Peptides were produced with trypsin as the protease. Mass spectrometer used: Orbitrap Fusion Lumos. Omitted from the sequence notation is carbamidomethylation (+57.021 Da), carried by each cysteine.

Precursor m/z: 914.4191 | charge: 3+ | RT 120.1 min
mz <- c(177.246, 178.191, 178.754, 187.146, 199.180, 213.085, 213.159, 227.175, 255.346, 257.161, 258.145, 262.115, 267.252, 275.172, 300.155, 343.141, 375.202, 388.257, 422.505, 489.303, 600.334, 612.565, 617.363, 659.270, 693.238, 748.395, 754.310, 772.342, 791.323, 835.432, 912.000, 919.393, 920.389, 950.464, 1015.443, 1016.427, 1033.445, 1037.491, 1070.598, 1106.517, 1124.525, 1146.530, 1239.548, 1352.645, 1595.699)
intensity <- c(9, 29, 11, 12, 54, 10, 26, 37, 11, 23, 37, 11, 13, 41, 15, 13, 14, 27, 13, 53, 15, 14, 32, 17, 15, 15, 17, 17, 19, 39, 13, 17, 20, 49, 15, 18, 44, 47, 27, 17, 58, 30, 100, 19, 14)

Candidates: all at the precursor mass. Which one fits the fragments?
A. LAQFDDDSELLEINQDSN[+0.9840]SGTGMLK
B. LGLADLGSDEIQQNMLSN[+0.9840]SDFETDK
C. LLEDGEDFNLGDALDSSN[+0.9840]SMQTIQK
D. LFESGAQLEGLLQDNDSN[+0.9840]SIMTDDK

Candidate C, LLEDGEDFNLGDALDSSN[+0.9840]SMQTIQK. Tally of matched b and y ions: 0 for A, 0 for B, 17 for C and 0 for D.

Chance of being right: 0.99
Fragment assignments:
m/z 1239.548: y11
m/z 1124.525: y10
m/z 199.180: a2
m/z 489.303: y4
m/z 950.464: y8
m/z 1037.491: y9
m/z 1033.445: b9
m/z 275.172: y2
m/z 835.432: y7
m/z 227.175: b2
m/z 258.145: y2-17
m/z 617.363: y5
m/z 1146.530: b10
m/z 388.257: y3
m/z 257.161: y2-18
m/z 1352.645: y12
m/z 1016.427: b9-17
m/z 919.393: b8
m/z 1106.517: y10-18
m/z 772.342: b7
m/z 300.155: int(DAL)
m/z 748.395: y6
m/z 600.334: y5-17
m/z 1015.443: b9-18
m/z 375.202: int(FNL)
m/z 1595.699: y15